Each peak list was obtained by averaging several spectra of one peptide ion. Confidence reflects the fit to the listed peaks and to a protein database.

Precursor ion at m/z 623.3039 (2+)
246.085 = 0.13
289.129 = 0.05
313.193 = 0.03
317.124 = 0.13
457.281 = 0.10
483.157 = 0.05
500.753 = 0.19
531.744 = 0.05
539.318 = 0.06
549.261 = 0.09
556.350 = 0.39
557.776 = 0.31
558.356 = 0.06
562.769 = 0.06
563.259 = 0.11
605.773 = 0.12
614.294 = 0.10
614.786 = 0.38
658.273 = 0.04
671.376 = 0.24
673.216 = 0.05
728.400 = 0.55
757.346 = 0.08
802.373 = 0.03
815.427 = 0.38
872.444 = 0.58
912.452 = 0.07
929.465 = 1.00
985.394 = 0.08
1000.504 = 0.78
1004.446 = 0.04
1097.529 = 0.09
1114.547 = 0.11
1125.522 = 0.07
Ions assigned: y4 (457.281) | y5 +V (556.350) | y6 +D (671.376) | y7 +G (728.400) | y8 +S (815.427) | y9 +G (872.444) | y10 +G (929.465) | y11 +A (1000.504) | y11 2+ (500.753) | y12 +N (1114.547) | y12 2+ (557.776) | b2 +MN (246.085) | b3 +A (317.124) | y5-NH3 (539.318) | y10-NH3 (912.452) | y12-NH3 (1097.529) | y12-NH3 2+ (549.261) | b8-NH3 (673.216) | b11-NH3 (985.394) | a3 (289.129) | p-H2O 2+ (614.294) | p-NH3 2+ (614.786) | int VGR (313.193)
Possible identities:
- MNAGGSGDVGRPK 99%
Modifications: none; Molecular formula: C49H84N18O18S; Calculated monoisotopic mass: 1244.5932 Da; Bonds covered: 9 of 12; Stretches of unproven order: G10-K13

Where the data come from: The sample material stems from Zea mays. Note that fragmentation was by CID.